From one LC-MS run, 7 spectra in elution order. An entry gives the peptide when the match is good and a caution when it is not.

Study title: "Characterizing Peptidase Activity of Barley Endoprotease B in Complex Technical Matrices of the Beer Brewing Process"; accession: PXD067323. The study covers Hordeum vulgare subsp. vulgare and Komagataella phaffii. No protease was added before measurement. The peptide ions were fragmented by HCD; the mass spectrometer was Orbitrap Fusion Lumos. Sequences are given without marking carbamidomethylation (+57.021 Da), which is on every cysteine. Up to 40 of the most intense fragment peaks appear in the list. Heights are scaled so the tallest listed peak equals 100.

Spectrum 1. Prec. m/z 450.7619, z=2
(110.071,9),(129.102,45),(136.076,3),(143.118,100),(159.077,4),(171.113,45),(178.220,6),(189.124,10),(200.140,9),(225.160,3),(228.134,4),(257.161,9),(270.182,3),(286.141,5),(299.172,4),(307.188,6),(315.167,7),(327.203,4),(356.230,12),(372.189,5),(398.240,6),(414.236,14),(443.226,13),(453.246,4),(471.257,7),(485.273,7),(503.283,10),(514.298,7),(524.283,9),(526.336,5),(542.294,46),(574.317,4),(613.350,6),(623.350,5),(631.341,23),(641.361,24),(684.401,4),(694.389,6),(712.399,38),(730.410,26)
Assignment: AVVGAKDAVA - 0.99
Formula: C39H69N11O13 | Theoretical neutral mass: 899.5076 Da | Matched intensity: 69% | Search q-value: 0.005 | Precursor neutral mass: 899.509 Da
Ions assigned:
143.118  a2
171.113  b2
189.124  y2
200.140  int(AK)
228.134  int(VGA)
257.161  int(GAK)
270.182  b3
286.141  int(DAV)
315.167  int(AKD)
327.203  b4
356.230  int(VGAK)
372.189  int(GAKD)
398.240  b5
414.236  int(KDAV)
485.273  y5-H2O
503.283  y5
526.336  b6
574.317  y6
623.350  b7-H2O
631.341  y7
641.361  b7
684.401  a8
694.389  b8-H2O
712.399  b8
730.410  y8

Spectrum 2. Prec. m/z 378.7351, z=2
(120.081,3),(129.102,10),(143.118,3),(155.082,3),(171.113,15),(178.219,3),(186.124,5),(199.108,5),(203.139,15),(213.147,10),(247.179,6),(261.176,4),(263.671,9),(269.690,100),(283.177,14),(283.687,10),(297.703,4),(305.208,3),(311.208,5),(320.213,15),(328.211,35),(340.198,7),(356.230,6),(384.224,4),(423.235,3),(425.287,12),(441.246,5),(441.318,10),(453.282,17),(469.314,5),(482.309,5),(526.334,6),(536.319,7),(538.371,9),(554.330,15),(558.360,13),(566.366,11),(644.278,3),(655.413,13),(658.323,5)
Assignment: unassigned
Precursor neutral mass: 755.456 Da

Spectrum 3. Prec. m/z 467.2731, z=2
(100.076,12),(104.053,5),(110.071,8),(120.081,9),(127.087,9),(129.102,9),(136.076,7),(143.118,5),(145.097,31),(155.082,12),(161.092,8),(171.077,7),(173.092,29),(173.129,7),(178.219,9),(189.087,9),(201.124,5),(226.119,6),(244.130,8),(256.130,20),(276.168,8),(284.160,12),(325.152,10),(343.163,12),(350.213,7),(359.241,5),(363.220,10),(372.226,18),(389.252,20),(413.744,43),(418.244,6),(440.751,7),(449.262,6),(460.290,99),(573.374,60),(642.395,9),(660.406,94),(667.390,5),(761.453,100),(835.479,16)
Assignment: ATTSIALRT - 0.99
Formula: C39H72N12O14 | Theoretical neutral mass: 932.5291 Da | Matched intensity: 72% | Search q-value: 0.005 | Precursor neutral mass: 932.532 Da
Ions assigned:
145.097  a2
155.082  b2-H2O
161.092  int(TS-CO)
171.077  int(TS-H2O)
173.092  b2
173.129  int(SI-CO)
189.087  int(TS)
201.124  int(SI)
256.130  b3-H2O
276.168  y2
343.163  b4-H2O
372.226  y3-NH3
389.252  y3
460.290  y4
573.374  y5
642.395  y6-H2O
660.406  y6
761.453  y7

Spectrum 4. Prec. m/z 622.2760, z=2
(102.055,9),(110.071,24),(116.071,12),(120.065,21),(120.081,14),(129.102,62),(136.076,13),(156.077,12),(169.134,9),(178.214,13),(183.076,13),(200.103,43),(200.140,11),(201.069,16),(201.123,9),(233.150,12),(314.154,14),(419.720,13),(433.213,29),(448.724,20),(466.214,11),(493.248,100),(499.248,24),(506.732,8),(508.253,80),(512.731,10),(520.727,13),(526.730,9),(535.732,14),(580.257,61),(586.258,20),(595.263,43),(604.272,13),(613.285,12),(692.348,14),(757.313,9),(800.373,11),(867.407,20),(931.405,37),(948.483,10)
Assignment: unknown
Precursor neutral mass: 1242.537 Da

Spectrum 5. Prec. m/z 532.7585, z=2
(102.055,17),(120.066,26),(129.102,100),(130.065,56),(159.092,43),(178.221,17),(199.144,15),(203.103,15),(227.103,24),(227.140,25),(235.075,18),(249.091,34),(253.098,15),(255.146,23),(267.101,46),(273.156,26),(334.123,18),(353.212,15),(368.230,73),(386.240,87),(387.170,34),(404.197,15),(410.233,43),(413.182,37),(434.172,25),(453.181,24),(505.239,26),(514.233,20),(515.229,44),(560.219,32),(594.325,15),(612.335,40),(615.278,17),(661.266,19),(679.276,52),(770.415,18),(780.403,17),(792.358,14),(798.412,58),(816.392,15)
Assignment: GSKLPEWM[Oxidation]T - 0.95
Formula: C47H73N11O15S | Theoretical neutral mass: 1063.5008 Da | Matched intensity: 62% | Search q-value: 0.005 | Precursor neutral mass: 1063.502 Da
Ions assigned:
102.055  y1-H2O
120.066  y1
159.092  immonium W
203.103  y2-CH4SO
227.103  int(PE)
249.091  y2-H2O
255.146  b3-H2O
267.101  y2
273.156  b3
334.123  int(WM[Oxidation])
368.230  b4-H2O
386.240  b4
413.182  int(PEW)
453.181  y3
560.219  int(PEWM[Oxidation])
594.325  b6-H2O
612.335  b6
615.278  y5-CH4SO
661.266  y5-H2O
679.276  y5
770.415  a7
780.403  b7-H2O
792.358  y6
798.412  b7

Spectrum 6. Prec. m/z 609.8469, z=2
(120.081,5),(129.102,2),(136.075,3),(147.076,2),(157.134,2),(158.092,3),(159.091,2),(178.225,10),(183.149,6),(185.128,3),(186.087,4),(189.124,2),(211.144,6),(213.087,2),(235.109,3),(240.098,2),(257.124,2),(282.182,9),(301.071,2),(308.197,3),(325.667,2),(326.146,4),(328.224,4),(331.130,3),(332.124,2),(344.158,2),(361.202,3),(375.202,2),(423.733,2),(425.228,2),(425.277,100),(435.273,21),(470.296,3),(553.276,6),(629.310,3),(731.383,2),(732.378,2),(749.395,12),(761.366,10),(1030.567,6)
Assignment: SHTLNPVPIAIG - 0.95
Formula: C55H91N15O16 | Theoretical neutral mass: 1217.6768 Da | Matched intensity: 16% | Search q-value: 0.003 | Precursor neutral mass: 1217.679 Da
Ions assigned:
189.124  y2
325.667  b6 2+
326.146  b3
375.202  b7 2+
423.733  b8 2+
470.296  y5
553.276  b5
731.383  b7-H2O
732.378  b7-NH3
749.395  b7
1030.567  b10

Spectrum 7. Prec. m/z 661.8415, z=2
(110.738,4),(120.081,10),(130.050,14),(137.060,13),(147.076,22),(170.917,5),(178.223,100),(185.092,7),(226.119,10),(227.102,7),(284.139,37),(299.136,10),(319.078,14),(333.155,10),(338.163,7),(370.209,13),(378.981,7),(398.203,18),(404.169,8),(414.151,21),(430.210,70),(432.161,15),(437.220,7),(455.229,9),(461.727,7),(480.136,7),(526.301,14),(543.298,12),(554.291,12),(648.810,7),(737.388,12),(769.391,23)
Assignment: GVPGSGVPELPWQ - 0.99
Formula: C61H91N15O18 | Theoretical neutral mass: 1321.6667 Da | Matched intensity: 44% | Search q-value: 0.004 | Precursor neutral mass: 1321.668 Da
Ions assigned:
130.050  y1-NH3
147.076  y1
299.136  int(PGSG)
333.155  y2
370.209  a5
398.203  b5
430.210  y3
437.220  b6-H2O
455.229  b6
526.301  a7
543.298  y4
554.291  b7
769.391  y6